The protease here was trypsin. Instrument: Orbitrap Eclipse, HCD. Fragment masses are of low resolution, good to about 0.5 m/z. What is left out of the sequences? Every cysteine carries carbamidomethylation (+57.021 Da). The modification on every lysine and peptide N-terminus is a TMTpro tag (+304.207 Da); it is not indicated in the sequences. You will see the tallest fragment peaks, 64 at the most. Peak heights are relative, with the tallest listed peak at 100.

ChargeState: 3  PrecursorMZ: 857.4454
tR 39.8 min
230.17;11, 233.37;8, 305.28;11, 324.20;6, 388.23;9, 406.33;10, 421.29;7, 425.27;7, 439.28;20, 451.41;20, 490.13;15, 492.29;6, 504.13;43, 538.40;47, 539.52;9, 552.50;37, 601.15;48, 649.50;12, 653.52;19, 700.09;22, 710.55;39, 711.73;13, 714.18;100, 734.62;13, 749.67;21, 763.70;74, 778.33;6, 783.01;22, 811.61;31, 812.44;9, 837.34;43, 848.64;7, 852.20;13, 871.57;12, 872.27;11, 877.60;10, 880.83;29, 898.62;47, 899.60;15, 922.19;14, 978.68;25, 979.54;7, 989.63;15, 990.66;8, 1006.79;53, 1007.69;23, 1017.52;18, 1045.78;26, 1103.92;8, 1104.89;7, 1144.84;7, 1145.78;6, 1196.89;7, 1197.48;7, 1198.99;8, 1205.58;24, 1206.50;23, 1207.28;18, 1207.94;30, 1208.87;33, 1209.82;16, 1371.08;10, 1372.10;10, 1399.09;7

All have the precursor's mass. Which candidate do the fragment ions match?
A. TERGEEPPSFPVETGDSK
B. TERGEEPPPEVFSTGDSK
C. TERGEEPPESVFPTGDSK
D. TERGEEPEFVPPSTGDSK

TERGEEPPPEVFSTGDSK, option B.

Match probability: 99%
Assignments: b1 or y5(2+) (406.33) | b5(2+) (439.28) | y1 (451.41) | b6(2+) (504.13) | y2 (538.40) | y2+i (539.52) | b7(2+) (552.50) | b8(2+) (601.15) | b9(2+) (649.50) | y3 (653.52) | y4 (710.55) | y4+i (711.73) | b10(2+) (714.18) | y11(2+) (734.62) | b11(2+) (763.70) | y12(2+) (783.01) | y5 (811.61) | y5+i (812.44) | b12(2+) (837.34) | b13-18(2+) (871.57) | b5 (877.60) | b13(2+) (880.83) | y6 (898.62) | y6+i (899.60) | b14-18(2+) (922.19) | a6 (978.68) | b6-17 (989.63) | b6-17+i (990.66) | b6 (1006.79) | b6+i (1007.69) | y7 (1045.78) | y8 (1144.84) | y8+i (1145.78)